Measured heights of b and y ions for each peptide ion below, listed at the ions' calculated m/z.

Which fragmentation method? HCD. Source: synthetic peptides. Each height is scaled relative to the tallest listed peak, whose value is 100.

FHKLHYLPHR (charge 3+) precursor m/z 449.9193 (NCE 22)
175.119(11) y1, 205.119(8) y3++, 261.661(2) y4++, 285.135(39) b2, 312.178(2) y2, 332.190(19) b5++, 343.193(7) y5++, 409.231(100) y3
411.722(8) y6++, 413.230(2) b3, 413.722(32) b6++, 468.264(10) y7++, 470.264(91) b7++, 522.315(22) y4, 526.314(2) b4, 532.312(72) y8++
587.319(8) b9++, 600.841(23) y9++, 663.373(6) b5, 685.378(18) y5, 822.437(1) y6, 939.520(4) b7

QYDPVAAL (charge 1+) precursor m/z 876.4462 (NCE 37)
132.102(20) y1, 203.139(34) y2, 274.176(20) y3, 292.129(50) b2, 407.156(100) b3, 470.297(39) y5, 504.209(21) b4

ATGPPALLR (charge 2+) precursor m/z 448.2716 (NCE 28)
173.092(16) b2, 175.119(3) y1, 230.114(1) b3, 285.192(7) y5++, 288.203(3) y2, 327.166(1) b4, 333.719(71) y6++, 362.229(9) y7++
401.287(5) y3, 412.753(3) y8++, 424.219(1) b5, 472.324(9) y4, 495.256(1) b6, 569.377(100) y5, 666.430(22) y6, 723.451(78) y7
824.499(3) y8

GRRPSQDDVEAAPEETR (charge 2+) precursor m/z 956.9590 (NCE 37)
175.119(61) y1, 276.167(100) y2, 370.231(28) b3, 405.209(34) y3, 456.718(18) b8++, 606.292(22) b11++, 631.305(39) y5, 682.374(14) b6
702.342(22) y6, 773.379(57) y7, 797.401(52) b7, 850.398(31) y15++, 902.421(15) y8, 912.428(27) b8, 1001.490(89) y9, 1116.517(94) y10
1140.539(14) b10, 1543.687(38) y14

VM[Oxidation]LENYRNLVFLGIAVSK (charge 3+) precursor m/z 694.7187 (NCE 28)
147.113(6) y1, 234.145(9) y2, 247.111(28) b2, 333.213(5) y3, 360.195(5) b3, 404.250(7) y4, 489.238(3) b4, 517.334(3) y5
518.748(14) b8++, 574.356(25) y6, 575.290(30) b9++, 624.824(12) b10++, 687.440(14) y7, 698.358(4) b11++, 740.438(6) y13++, 783.411(6) b13++
797.459(12) y14++, 834.508(44) y8, 861.981(28) y15++, 875.471(4) b15++, 918.523(100) y16++, 933.577(13) y9, 992.040(16) y17++, 1036.488(4) b8
1149.572(8) b9, 1248.641(5) b10

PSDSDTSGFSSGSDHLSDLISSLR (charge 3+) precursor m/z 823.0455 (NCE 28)
175.119(34) y1, 185.092(83) b2, 300.119(43) b3, 387.151(25) b4, 462.267(31) y4, 502.178(72) b5, 570.822(29) y10++, 575.351(22) y5
688.435(24) y6, 700.362(41) y13++, 732.779(31) b15++, 743.878(28) y14++, 787.394(69) y15++, 789.321(19) b16++, 860.929(26) y16++, 889.439(91) y17++
890.494(100) y8, 932.955(74) y18++, 983.479(97) y19++, 1003.578(35) y9, 1040.993(50) y20++, 1084.509(30) y21++, 1142.022(76) y22++, 1185.538(91) y23++